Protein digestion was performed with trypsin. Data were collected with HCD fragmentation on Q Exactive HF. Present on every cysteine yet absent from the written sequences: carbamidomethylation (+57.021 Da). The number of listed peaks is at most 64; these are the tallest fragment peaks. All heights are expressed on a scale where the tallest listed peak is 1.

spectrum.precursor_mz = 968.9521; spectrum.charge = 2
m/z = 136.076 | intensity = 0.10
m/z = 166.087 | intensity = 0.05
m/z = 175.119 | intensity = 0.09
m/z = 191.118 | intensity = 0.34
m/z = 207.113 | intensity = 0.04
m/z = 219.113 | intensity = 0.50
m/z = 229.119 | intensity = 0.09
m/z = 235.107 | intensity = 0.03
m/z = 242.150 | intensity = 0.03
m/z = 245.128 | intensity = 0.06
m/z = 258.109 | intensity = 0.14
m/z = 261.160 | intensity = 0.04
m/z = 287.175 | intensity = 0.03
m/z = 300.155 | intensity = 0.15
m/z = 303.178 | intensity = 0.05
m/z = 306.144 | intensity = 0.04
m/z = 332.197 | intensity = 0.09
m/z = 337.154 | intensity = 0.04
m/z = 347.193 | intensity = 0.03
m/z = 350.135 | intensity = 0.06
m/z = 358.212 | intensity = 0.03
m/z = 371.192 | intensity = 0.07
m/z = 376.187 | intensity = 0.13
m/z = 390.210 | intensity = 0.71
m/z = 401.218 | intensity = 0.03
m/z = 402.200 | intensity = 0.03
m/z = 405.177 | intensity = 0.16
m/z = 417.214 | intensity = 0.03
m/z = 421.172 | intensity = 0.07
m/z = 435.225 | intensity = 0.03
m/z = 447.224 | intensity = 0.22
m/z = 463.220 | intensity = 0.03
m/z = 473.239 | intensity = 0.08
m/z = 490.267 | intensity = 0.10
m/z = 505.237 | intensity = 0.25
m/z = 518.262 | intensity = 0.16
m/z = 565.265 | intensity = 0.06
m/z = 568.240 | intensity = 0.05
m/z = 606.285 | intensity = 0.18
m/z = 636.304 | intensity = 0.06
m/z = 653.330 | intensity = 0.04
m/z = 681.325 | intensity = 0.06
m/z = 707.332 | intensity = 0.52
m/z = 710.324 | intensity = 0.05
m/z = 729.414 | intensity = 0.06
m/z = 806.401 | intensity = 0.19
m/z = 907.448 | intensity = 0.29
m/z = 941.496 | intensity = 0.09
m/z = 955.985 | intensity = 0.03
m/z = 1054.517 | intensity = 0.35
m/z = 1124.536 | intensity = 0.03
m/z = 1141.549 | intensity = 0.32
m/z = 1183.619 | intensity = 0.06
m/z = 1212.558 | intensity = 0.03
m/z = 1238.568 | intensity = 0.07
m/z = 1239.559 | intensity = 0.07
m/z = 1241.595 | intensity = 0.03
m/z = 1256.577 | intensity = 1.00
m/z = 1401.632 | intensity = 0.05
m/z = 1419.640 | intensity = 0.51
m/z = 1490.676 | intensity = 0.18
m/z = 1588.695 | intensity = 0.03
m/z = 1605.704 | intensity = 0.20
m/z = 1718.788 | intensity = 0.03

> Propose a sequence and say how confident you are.
AFLDAYN[Deamidated]SFTVTTN[Deamidated]SQR
Estimated confidence: 99%

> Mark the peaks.
136.08,imm. Y
175.12,y1
191.12,a2
207.11,int. AY-CO
219.11,b2
229.12,int. LD
235.11,int. AY
261.16,int. FL
300.16,int. LDA
303.18,y2
332.20,b3
350.14,int. DAY
376.19,int. FLD
390.21,y3
435.23,int. SFTV
447.22,b4
463.22,int. LDAY
490.27,a5
505.24,y4
518.26,b5
606.29,y5
653.33,a6
681.33,b6
707.33,y6
710.32,y12^2+
806.40,y7
907.45,y8
1054.52,y9
1141.55,y10
1212.56,b11-H2O
1238.57,y11-H2O
1239.56,y11-NH3
1256.58,y11
1401.63,y12-H2O
1419.64,y12
1490.68,y13
1605.70,y14
1718.79,y15

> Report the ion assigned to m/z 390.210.
m/z 390.210 is identified as y3, representing the last 3 residues (SQR), charge 1+.